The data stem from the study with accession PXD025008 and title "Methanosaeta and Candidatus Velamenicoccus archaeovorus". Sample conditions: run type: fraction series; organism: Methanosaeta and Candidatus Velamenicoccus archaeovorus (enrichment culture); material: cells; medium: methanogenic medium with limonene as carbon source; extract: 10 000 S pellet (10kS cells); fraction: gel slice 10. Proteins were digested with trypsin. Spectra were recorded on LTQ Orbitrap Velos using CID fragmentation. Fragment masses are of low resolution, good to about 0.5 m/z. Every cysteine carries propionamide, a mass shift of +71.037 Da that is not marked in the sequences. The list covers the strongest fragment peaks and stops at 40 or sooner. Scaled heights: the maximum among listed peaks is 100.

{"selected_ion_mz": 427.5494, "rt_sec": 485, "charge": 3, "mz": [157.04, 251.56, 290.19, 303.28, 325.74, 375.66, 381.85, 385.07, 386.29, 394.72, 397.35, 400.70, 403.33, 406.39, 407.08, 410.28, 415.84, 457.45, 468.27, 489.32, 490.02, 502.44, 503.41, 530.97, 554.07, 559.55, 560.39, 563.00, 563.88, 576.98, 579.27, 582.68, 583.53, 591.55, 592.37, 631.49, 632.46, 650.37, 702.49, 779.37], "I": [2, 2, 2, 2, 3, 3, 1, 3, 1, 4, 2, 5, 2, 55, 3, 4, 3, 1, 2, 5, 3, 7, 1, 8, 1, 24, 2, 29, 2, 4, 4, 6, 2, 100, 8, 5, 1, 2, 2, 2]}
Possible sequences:
1. VGM[Oxidation]M[Oxidation]QAEVQKK, 99%
Elemental formula: C52H93N15O18S2
Precursor error: -0.1 ppm
Bond coverage: 8 of 10
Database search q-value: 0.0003
Identified fragments: 290.19 = b5++; 325.74 = b6++; 403.33 = y3; 415.84 = y7++; 489.32 = y8++; 502.44 = y4; 503.41 = y4 isotope; 559.55 = b10-NH3++; 563.00 = y9++; 579.27 = b5; 591.55 = y10++; 631.49 = y5; 632.46 = y5 isotope; 650.37 = b6; 702.49 = y6; 779.37 = b7